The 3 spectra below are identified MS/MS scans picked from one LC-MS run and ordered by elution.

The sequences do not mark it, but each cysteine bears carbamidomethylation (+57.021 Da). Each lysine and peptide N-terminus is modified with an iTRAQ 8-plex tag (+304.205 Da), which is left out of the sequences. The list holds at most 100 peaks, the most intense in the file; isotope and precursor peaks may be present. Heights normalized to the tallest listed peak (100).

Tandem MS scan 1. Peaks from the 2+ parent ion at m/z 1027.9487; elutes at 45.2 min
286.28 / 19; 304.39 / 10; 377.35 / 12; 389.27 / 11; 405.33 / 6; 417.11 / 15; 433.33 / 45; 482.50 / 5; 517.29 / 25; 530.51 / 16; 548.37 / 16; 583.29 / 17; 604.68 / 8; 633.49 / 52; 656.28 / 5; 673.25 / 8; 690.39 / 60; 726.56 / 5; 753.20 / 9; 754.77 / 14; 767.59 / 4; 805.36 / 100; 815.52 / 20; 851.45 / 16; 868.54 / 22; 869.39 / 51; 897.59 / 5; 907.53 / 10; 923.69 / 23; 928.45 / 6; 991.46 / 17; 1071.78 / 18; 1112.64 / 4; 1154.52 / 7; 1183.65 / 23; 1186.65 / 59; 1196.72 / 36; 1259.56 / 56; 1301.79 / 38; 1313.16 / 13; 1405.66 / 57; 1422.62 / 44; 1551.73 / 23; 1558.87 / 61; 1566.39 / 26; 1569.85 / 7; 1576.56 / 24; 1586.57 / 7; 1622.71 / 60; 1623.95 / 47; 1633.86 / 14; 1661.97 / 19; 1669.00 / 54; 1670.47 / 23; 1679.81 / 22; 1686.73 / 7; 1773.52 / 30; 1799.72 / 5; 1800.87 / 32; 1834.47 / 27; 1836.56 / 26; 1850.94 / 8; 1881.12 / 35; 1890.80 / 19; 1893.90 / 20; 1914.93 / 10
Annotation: 1622.71 [y13], 1186.65 [b7], 1259.56 [y10], 633.49 [b3], 869.39 [y7], 433.33 [b1], 1422.62 [y11], 1301.79 [b8], 1551.73 [y12], 1071.78 [b6], 851.45 [y7-H2O], 377.35 [y3], 405.33 [a1], 767.59 [y12-H2O²⁺], 1112.64 [y9]
Likeliest peptide: QAEYFQDDM[Oxidation]TESDR
Match confidence: 99%

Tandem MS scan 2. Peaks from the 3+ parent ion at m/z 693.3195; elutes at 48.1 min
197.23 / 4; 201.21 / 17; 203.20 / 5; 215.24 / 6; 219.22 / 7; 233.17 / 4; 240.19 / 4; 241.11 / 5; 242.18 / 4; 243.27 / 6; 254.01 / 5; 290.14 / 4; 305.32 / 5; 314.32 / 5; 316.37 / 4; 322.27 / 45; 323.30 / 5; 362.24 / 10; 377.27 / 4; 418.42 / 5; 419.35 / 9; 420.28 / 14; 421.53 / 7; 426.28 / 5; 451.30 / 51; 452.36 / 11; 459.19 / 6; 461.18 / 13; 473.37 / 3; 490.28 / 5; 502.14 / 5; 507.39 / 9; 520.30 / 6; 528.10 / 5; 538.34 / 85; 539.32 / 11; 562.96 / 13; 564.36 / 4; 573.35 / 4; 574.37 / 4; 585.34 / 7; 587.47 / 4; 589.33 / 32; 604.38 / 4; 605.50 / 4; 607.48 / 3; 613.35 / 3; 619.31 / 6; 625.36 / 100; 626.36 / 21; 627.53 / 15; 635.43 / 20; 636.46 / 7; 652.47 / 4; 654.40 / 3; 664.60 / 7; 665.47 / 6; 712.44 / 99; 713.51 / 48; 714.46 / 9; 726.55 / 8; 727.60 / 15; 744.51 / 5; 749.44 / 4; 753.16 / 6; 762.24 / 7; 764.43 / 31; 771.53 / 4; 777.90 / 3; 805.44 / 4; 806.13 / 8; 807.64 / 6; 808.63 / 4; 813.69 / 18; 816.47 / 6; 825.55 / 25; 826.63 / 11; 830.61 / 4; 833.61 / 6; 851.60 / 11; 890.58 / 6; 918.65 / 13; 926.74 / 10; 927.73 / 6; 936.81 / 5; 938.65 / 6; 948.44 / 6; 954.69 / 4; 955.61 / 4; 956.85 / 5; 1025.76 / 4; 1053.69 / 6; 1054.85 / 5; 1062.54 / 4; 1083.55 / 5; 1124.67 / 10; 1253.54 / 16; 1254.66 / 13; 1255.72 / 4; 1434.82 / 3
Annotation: 625.36 [y5], 712.44 [y6], 538.34 [y4], 451.30 [y3], 713.51 [y6 iso1], 322.27 [y2], 764.43 [b4], 825.55 [y7], 626.36 [y5 iso1], 635.43 [b3], 1253.54 [b9], 727.60 [b11²⁺], 420.28 [b1], 562.96 [b8²⁺], 1254.66 [b9 iso1], 452.36 [y3 iso1], 851.60 [b5], 539.32 [y4 iso1], 826.63 [y7 iso1], 1124.67 [b8], 507.39 [b2], 636.46 [b3 iso1], 520.30 [y4-H2O], 938.65 [b6]
Likeliest peptide: DSQESSDAELSSSEFR
Match confidence: 99%

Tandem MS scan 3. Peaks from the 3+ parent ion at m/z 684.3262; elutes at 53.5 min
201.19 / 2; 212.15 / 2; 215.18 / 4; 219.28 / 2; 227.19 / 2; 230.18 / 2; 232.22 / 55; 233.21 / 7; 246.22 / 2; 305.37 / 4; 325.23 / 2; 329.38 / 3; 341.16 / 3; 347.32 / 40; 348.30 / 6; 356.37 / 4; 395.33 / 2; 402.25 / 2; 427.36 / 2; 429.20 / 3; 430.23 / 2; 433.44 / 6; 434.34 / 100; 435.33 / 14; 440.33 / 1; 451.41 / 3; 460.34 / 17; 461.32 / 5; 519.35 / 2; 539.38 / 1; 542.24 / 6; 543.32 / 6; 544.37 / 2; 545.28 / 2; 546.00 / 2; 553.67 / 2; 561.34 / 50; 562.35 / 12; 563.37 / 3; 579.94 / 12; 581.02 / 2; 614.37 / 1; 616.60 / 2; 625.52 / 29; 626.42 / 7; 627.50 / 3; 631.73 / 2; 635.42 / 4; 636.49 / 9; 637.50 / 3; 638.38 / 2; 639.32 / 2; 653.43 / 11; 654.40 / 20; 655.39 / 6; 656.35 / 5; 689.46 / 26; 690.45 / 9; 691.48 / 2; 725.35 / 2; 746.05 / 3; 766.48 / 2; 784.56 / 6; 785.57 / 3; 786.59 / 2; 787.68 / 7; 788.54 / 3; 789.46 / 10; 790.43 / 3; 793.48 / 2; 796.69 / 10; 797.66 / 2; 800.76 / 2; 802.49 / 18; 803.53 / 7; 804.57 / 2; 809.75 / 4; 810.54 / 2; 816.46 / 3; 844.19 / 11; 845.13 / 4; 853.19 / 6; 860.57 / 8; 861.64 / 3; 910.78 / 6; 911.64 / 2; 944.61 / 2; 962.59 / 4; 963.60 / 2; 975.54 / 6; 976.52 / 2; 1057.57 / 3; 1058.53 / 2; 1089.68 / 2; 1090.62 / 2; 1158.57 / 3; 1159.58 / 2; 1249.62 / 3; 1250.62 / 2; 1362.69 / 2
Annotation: 434.34 [b1], 232.22 [y2], 561.34 [y5], 347.32 [y3], 625.52 [b8²⁺], 689.46 [y6], 802.49 [y7], 460.34 [y4], 435.33 [b1 iso1], 562.35 [y5 iso1], 844.19 [b12-H2O²⁺], 789.46 [b4], 796.69 [b11²⁺], 690.45 [y6 iso1], 860.57 [b5], 803.53 [y7 iso1], 975.54 [b6], 461.32 [y4 iso1], 962.59 [y8], 215.18 [y2-NH3], 1249.62 [b8], 746.05 [b10²⁺], 790.43 [b4 iso1], 861.64 [b5 iso1], 1089.68 [b7], 1362.69 [b9], 976.52 [b6 iso1], 1090.62 [b7 iso1], 1250.62 [b8 iso1], 963.60 [y8 iso1]
Likeliest peptide: EPEEADNCIQTLDGR
Match confidence: 99%

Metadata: The origin of the sample is Rattus rattus. The sample: material: INS-1E insulinoma cells; strain: INS-1E. The sample was digested using trypsin. Fragmentation was carried out by CID, with LTQ Orbitrap Velos as the instrument. Fragment m/z values are accurate only to about 0.5.